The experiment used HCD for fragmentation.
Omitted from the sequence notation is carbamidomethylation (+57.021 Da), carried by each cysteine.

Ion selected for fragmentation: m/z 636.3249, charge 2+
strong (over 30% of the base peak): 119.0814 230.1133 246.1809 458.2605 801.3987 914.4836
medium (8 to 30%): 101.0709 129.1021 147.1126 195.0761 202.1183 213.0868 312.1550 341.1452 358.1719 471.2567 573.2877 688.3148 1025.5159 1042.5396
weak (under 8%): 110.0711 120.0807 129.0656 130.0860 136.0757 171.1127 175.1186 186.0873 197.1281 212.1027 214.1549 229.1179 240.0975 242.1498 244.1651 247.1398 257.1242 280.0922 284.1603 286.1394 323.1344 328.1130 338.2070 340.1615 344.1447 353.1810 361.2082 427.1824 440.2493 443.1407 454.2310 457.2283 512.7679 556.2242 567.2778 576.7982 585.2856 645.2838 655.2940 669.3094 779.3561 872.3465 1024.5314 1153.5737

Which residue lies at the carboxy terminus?
Lysine (K).

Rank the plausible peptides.
TQQLLDDPDVK
Confidence in the match: high, 99%

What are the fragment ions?
y1 at 147.1126, y2 at 246.1809, y3 at 361.2082, y4 at 458.2605, y5 at 573.2877, y6 at 688.3148, y7 at 801.3987, y8 at 914.4836, y9 at 1042.5396, b2 at 230.1133, b3 at 358.1719, b4 at 471.2567, y1-H2O at 129.1021, y1-NH3 at 130.0860, y4-H2O at 440.2493, y9-H2O at 1024.5314, y9-NH3 at 1025.5159, y9-H2O(2+) at 512.7679, y10-NH3 at 1153.5737, y10-H2O(2+) at 576.7982, b2-H2O at 212.1027, b2-NH3 at 213.0868, b3-H2O at 340.1615, b3-NH3 at 341.1452, b4-NH3 at 454.2310, a2 at 202.1183, QL-CO internal at 214.1549, LD internal at 229.1179, QL internal at 242.1498, QQ internal at 257.1242, PDV internal at 312.1550, DDP internal at 328.1130, LDD internal at 344.1447, DPDV internal at 427.1824, DDPD internal at 443.1407, LLDD internal at 457.2283, immonium Q at 101.0709

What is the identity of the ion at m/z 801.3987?
m/z 801.3987 is labelled y7, which refers to the last 7 residues (LDDPDVK), charge 1+.

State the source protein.
Arylacetamide deacetylase (AADAC, P22760), residues 199 to 209.